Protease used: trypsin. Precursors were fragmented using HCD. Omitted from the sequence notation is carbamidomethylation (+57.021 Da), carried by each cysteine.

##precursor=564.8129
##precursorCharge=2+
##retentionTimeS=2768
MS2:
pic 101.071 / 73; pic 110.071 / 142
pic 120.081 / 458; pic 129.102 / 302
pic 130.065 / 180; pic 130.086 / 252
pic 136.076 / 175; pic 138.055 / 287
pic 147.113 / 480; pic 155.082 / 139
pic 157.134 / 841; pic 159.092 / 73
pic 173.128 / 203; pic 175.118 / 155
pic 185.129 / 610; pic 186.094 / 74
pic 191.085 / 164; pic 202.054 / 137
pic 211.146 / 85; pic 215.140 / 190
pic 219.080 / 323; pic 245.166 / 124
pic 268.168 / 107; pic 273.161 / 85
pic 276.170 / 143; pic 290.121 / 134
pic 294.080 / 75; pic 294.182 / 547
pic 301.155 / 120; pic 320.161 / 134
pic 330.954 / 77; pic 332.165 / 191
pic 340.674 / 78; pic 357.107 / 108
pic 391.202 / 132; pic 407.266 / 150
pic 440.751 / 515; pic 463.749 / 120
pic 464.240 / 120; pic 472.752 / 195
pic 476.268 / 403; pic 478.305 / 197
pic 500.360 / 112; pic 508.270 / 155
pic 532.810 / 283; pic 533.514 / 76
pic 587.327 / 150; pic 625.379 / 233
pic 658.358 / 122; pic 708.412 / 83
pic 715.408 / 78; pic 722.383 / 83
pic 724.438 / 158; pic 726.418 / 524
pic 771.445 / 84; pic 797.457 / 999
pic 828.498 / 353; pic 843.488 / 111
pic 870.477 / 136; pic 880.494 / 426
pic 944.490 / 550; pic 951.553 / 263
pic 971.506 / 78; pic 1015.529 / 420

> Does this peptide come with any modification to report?
Yes, oxidation on M3.

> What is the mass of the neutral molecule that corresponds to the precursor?
Take the m/z, subtract 1.00728, multiply what remains by 2, and you get 1127.611 Da.

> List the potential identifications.
#1 LAM[Oxidation]ATFALFK: 0.99

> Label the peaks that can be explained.
mz,ion
120.081,immonium F
129.102,y1-H2O
130.086,y1-NH3
147.113,y1
157.134,a2
185.129,b2
191.085,int(AM[Oxidation]-CO)
219.080,int(AM[Oxidation])
268.168,b3-CH4SO
276.170,y2-H2O
294.182,y2
320.161,int(ATF)
332.165,b3
407.266,y3
440.751,y8-CH4SO 2+
463.749,y8-H2O 2+
464.240,y8-NH3 2+
472.752,y8 2+
476.268,y9-CH4SO 2+
478.305,y4
508.270,y9 2+
532.810,precursor-CH4SO 2+
658.358,b7-CH4SO
708.412,y6-H2O
726.418,y6
771.445,b8-CH4SO
797.457,y7
880.494,y8-CH4SO
944.490,y8
1015.529,y9

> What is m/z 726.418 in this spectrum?
m/z: 726.418 | Ion: y6 | Description: the last 6 residues (TFALFK), charge 1+

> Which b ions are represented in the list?
b2 and b3.

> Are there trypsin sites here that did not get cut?
None.